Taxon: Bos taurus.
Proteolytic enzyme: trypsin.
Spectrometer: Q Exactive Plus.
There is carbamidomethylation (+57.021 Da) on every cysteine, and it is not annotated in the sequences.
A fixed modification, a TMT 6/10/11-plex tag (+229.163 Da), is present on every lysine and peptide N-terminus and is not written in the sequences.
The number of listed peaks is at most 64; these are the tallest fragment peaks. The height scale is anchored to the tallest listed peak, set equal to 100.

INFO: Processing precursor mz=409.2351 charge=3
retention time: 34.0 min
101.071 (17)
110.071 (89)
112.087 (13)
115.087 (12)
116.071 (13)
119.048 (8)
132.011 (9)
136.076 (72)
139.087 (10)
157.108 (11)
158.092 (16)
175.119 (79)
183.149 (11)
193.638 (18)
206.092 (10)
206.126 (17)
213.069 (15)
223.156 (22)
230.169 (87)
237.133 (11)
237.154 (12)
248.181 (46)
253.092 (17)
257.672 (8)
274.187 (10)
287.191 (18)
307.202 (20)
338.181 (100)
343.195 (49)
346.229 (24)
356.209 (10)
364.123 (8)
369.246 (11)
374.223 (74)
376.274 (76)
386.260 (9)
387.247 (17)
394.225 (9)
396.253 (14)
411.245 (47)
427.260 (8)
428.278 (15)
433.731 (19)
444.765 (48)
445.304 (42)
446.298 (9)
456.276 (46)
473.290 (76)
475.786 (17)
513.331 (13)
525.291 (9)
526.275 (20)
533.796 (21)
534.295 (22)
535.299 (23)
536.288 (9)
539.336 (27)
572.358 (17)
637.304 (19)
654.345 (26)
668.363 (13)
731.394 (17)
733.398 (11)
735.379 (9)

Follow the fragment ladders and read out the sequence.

The precursor is at m/z 409.2351, its charge is 3+, and its neutral mass is 1224.683 Da.

y ladder, read from the C-terminal end, beginning with water plus a proton (19.018):
y1 175.119: +156.101 = R
y2 274.187: +99.068 = V
y3 411.245: +137.058 = H
y4 526.275: +115.030 = D
Last y -> MH+ (whole peptide): 699.42 = a gap, left open

b ions: N-terminus first, starting mass one proton (1.007):
b1 287.191: +286.184 = G with the terminal +229.16
b2 374.223: +87.032 = S
b3 473.290: +99.067 = V
b4 572.358: +99.068 = V

Between the cleavages of b 572.358 and y 526.275, by the precursor mass: 128.07 = Q

Answer: the peptide is GSVVQDHVR, with calculated mass 1224.678 Da.

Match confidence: very high
Peak assignments:
* 101.071 = imm(Q)
* 110.071 = imm(H)
* 112.087 = imm(R-NH3)
* 157.108 = y1-H2O
* 158.092 = y1-NH3
* 175.119 = y1
* 206.126 = y3++
* 230.169 = intact tag
* 274.187 = y2
* 287.191 = b1
* 346.229 = a2
* 356.209 = b2-H2O
* 374.223 = b2
* 411.245 = y3
* 473.290 = b3
* 526.275 = y4
* 572.358 = b4
* 637.304 = y5-NH3
* 735.379 = y6-H2O